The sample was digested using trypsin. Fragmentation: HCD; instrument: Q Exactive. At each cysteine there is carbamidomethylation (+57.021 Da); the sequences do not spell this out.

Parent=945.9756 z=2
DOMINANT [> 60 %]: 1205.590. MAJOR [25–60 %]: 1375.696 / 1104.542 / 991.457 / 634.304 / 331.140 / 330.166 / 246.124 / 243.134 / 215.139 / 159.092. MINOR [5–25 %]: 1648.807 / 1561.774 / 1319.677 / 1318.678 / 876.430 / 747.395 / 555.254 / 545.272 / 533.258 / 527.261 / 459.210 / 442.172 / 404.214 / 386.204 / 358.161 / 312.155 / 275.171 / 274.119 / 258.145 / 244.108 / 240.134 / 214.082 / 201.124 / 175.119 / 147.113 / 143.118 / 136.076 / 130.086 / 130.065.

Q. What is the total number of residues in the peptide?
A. 16 amino acid residues.

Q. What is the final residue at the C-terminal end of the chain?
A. Lysine [K].

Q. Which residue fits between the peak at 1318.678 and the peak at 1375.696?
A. The spacing comes out at 57.018. That corresponds to glycine (G), residue mass 57.021.

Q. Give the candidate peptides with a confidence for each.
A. LESWGITIDELTEEQK [0.99]

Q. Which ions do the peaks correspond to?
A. y1-NH3 (130.09), y1 (147.11), W immonium (159.09), a2 (215.14), b2 (243.13), internal WG (244.11), internal SW-CO (246.12), y2-NH3 (258.15), internal SW (274.12), y2 (275.17), b3-H2O (312.16), b3 (330.17), internal SWG (331.14), internal IDE (358.16), y3-H2O (386.20), y3 (404.21), internal TIDE (459.21), y4 (533.26), b5-H2O (555.25), y5 (634.30), y6 (747.40), y7 (876.43), y8 (991.46), y9 (1104.54), y10 (1205.59), y11 (1318.68), y11 M+1 (1319.68), y12 (1375.70), y13 (1561.77), y14 (1648.81)

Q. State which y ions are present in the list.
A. y1, y2, y3, y4, y5, y6, y7, y8, y9, y10, y11, y12, y13 and y14.

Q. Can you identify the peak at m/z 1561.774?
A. The peak at m/z 1561.774 belongs to y13, i.e. the last 13 residues (WGITIDELTEEQK), charge 1+.